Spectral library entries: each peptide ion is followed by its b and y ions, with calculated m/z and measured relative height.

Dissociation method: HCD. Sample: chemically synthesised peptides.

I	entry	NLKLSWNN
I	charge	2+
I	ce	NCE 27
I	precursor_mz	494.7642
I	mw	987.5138
m/z  Relative  label
133.061  1.000  y1
228.134  0.349  b2
247.104  0.344  y2
356.229  0.083  b3
371.716  0.015  b6++
428.737  0.018  b7++
433.183  0.091  y3
469.313  0.255  b4
520.215  0.055  y4
556.345  0.214  b5
633.299  0.055  y5
742.425  0.228  b6
761.394  0.722  y6
856.468  0.202  b7
874.478  0.056  y7

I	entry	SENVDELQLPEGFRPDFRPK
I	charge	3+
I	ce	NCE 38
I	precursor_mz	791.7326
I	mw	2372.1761
m/z  Relative  label
147.113  0.185  y1
217.082  0.740  b2
244.166  0.179  y2
331.125  0.423  b3
430.193  0.034  b4
547.335  1.000  y4
560.307  0.127  y9++
673.354  0.227  y11++
729.896  0.205  y12++
759.415  0.125  y6
793.926  0.128  y13++
850.468  0.112  y14++
914.989  0.103  y15++
972.502  0.136  y16++

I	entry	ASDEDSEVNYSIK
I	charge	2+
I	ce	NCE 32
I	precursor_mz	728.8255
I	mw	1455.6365
m/z  Relative  label
147.113  0.283  y1
159.076  0.281  b2
260.197  0.125  y2
274.103  0.329  b3
347.229  0.485  y3
403.146  0.094  b4
510.292  0.325  y4
518.173  0.085  b5
624.335  0.626  y5
723.404  0.675  y6
734.247  0.052  b7
852.446  0.402  y7
939.478  0.854  y8
1054.505  1.000  y9
1183.548  0.301  y10
1298.575  0.300  y11
1385.607  0.039  y12